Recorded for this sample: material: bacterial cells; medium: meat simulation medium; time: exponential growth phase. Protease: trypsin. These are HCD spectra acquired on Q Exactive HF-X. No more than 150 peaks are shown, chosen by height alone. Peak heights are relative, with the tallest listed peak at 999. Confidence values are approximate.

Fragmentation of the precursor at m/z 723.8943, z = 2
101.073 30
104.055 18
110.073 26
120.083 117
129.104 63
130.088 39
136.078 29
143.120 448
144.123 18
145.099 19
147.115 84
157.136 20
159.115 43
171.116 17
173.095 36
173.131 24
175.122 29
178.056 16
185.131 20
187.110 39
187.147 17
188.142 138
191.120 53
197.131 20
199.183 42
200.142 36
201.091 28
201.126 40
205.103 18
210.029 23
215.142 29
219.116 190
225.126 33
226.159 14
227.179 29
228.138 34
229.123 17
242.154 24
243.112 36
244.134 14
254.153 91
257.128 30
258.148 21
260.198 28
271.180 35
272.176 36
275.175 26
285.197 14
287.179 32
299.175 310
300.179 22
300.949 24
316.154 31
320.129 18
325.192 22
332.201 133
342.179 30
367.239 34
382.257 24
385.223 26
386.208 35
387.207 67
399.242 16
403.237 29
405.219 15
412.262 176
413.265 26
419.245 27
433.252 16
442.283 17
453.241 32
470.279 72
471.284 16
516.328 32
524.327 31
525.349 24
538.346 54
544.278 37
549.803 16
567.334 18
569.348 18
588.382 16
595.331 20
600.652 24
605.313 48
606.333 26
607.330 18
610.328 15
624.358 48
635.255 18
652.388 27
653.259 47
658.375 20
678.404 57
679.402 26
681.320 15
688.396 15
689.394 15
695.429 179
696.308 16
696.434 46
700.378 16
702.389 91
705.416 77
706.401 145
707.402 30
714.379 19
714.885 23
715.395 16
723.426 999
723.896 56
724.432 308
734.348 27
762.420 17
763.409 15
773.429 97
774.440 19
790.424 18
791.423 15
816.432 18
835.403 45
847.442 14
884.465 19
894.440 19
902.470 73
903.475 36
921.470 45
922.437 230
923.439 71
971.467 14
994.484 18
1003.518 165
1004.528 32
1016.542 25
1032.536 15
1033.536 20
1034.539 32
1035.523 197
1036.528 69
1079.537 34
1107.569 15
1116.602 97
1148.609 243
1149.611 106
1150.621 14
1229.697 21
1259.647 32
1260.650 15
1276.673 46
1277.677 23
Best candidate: (cam)-IQLISTEGEFPR
Conf.: probable, 85%
Competing matches: none in contention
Modified residues: carbamidomethylation on the N-terminus
Molecular formula: C64H103N17O21
Calculated mass: 1445.7514 Da
Precursor error: +15.6 ppm
Matched intensity: 31%
Measured neutral mass: 1445.774 Da
Stretches of unproven order: G8-E9
Peak assignments:
101.073  Imm-Q
120.083  Imm-F
143.120  a1
144.123  a1 13C
171.116  b1
175.122  y1
271.180  a2
272.176  y2
299.175  b2
300.179  b2 13C
412.262  b3
413.265  b3 13C
419.245  y3
525.349  b4
605.313  y5
714.885  p-H2O++
723.896  p++
734.348  y6
835.403  y7
922.437  y8
923.439  y8 13C
1035.523  y9
1036.528  y9 13C
1148.609  y10
1149.611  y10 13C
1150.621  y10 13C2
1259.647  y11-NH3
1260.650  y11-NH3 13C
1276.673  y11
1277.677  y11 13C